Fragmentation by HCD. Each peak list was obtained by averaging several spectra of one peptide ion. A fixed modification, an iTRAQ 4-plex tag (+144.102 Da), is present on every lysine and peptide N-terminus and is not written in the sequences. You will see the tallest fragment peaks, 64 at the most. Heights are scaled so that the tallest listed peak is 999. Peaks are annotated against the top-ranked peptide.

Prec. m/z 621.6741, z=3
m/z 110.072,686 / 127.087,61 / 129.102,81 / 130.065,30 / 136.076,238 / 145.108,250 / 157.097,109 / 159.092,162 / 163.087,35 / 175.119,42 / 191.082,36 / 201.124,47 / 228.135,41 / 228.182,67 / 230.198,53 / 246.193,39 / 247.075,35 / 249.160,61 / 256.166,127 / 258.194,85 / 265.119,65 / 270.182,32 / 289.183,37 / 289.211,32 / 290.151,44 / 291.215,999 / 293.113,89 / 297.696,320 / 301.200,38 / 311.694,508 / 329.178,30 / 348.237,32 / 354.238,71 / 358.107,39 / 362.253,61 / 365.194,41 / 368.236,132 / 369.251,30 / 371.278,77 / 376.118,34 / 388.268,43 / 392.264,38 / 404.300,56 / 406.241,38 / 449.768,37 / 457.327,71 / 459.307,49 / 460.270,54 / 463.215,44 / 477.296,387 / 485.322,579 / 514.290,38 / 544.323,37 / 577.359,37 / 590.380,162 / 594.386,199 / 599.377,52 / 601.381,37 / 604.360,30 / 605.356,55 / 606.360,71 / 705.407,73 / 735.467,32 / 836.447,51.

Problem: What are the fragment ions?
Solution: {"y_1+ +K": 291.215, "y_2+ +W": 477.296, "y_3+ +L": 590.380, "y_4+ +D": 705.407, "y_5+ +M": 836.447, "b_1+ +I": 258.194, "b_2+ +L": 371.278, "b_3+ +N": 485.322, "b_4++ +H": 311.694, "b_5+ +L": 735.467, "b_5++": 368.236, "b_6++ +Y": 449.768, "b_7++ +E": 514.290, "y_2-NH3+": 460.270, "b_4-NH3+": 605.356, "a_1+": 230.198, "a_3+": 457.327, "int LN": 228.135, "int MD": 247.075, "int YE-CO": 265.119, "int YE": 293.113, "int EMD-H2O": 358.107, "int LNH": 365.194, "int EMD": 376.118, "imm. H": 110.072, "imm. Y": 136.076, "imm. W": 159.092, "intact tag": 145.108}

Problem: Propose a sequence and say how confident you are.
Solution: ILNHLYEMDLWK
Reliability: very strong, 99%